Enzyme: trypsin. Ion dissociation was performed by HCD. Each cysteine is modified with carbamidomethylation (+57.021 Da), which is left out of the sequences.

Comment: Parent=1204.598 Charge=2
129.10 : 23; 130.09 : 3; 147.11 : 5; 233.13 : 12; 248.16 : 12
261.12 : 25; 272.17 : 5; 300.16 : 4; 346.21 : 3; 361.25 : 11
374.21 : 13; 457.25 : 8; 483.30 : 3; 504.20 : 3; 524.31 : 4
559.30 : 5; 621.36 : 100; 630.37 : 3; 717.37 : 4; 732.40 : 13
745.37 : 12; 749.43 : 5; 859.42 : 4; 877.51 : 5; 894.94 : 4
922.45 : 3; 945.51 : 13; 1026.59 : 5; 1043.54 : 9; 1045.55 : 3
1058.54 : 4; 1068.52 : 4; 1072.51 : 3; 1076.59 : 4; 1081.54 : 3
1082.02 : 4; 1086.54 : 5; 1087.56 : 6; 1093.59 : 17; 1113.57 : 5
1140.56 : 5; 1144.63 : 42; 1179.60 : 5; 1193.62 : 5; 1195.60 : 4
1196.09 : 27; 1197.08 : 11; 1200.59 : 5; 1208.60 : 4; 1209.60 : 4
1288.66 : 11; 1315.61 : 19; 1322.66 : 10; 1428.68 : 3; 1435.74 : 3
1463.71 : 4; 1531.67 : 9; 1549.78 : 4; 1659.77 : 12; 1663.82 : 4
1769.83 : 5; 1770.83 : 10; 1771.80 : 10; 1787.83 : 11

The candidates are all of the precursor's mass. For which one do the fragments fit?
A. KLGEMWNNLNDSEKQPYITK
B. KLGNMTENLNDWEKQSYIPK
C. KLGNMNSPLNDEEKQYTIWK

A
Looking at matched b and y ions, we get 23 for A, 2 for B and 4 for C.

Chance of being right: 99%
Explained peaks: 147.11 is y1, 248.16 is y2, 361.25 is y3, 524.31 is y4, 621.36 is y5, 749.43 is y6, 877.51 is y7, 1093.59 is y9, 1208.60 is y10, 1322.66 is y11, 1435.74 is y12, 1549.78 is y13, 1663.82 is y14, 1140.56 is y19 2+, 559.30 is b5, 745.37 is b6, 859.42 is b7, 1086.54 is b9, 1200.59 is b10, 1315.61 is b11, 1531.67 is b13, 1659.77 is b14, 1787.83 is b15, 129.10 is y1-H2O, 130.09 is y1-NH3, 732.40 is y6-NH3, 1068.52 is b9-H2O, 1769.83 is b15-H2O, 1770.83 is b15-NH3, 1072.51 is b18-NH3 2+, 1195.60 is p-H2O 2+, 1196.09 is p-NH3 2+, 233.13 is internal PY-CO, 261.12 is internal PY, 300.16 is internal LGE, 374.21 is internal PYI, 504.20 is internal GEMW, 1209.60 is y10 13C